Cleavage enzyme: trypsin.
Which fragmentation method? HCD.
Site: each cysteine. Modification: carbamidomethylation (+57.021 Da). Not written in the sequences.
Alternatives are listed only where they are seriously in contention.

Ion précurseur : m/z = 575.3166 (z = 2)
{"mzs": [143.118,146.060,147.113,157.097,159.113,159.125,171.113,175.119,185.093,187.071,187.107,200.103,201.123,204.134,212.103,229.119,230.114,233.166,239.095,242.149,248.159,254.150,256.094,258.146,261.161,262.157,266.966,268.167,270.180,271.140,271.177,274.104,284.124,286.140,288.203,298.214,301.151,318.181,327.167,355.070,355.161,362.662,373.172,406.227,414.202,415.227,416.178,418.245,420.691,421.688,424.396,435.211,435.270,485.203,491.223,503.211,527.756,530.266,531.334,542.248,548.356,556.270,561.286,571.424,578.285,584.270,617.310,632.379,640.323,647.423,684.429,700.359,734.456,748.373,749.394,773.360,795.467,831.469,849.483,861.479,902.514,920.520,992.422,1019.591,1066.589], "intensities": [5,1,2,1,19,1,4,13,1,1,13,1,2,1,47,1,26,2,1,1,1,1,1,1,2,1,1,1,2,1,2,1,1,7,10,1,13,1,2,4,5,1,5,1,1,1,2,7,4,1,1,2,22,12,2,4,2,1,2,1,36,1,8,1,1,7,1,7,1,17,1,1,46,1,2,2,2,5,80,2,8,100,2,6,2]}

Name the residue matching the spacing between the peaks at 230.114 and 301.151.
The observed gap, 71.037, agrees with the residue mass of alanine (A), 71.037.

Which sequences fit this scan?
(carb)-SVADSVLFLR [almost certain, 99%]

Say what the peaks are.
ion	m/z
y(1)	175.119
y(2)	288.203
y(3)	435.270
y(4)	548.356
y(5)	647.423
y(6)	734.456
y(7)	849.483
y(8)	920.520
y(9)	1019.591
b(2)	230.114
b(3)	301.151
b(4)	416.178
b(5)	503.211
y(2)-NH3	271.177
y(3)-NH3	418.245
y(4)-NH3	531.334
y(7)-H2O	831.469
y(8)-H2O	902.514
b(2)-H2O	212.103
b(5)-H2O	485.203
b(6)-H2O	584.270
int VA-CO	143.118
int SV-CO	159.113
int VA	171.113
int AD	187.071
int SV	187.107
int LF-CO	233.166
int ADS-H2O	256.094
int LF	261.161
int ADS	274.104
int VAD	286.140
int VADS	373.172

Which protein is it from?
Thromboxane-A synthase (TBXAS1, P24557), residues 119 to 128.

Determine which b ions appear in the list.
b2, b3, b4 and b5.

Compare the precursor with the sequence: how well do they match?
-0.3 ppm, based on a calculated m/z of 575.3168.